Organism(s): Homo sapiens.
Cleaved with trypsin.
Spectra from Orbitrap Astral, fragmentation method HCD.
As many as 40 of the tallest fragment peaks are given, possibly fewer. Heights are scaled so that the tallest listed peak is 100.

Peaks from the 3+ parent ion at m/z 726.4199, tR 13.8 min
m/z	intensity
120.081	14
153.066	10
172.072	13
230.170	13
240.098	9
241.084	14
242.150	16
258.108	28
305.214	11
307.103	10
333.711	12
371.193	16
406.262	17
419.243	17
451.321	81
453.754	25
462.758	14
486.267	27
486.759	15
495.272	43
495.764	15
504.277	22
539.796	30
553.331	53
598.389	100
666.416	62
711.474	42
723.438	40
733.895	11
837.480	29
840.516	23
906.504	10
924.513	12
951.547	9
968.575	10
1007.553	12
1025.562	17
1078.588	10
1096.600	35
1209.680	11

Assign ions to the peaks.
451.321 -> y1, 598.389 -> y2, 711.474 -> y3, 840.516 -> y4, 968.575 -> y5, 406.262 -> b1, 553.331 -> b2, 666.416 -> b3, 723.438 -> b4, 837.480 -> b5, 924.513 -> b6, 1025.562 -> b7, 1096.600 -> b8, 1209.680 -> b9, 951.547 -> y5-NH3, 906.504 -> b6-H2O, 1007.553 -> b7-H2O, 1078.588 -> b8-H2O, 172.072 -> int. GN, 240.098 -> int. QE-H2O, 242.150 -> int. IQ, 258.108 -> int. QE, 371.193 -> int. IQE, 120.081 -> imm(F), 305.214 -> cleaved tag

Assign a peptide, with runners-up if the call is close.
[TMTpro]-TFIGNSTAIQELFK[TMTpro] - very high

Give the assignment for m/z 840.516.
Identity of m/z 840.516: y4 - the last 4 residues (ELFK), charge 1+.

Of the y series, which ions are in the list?
y1, y2, y3, y4 and y5.

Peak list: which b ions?
b1, b2, b3, b4, b5, b6, b7, b8 and b9.

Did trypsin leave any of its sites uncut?
Zero missed sites.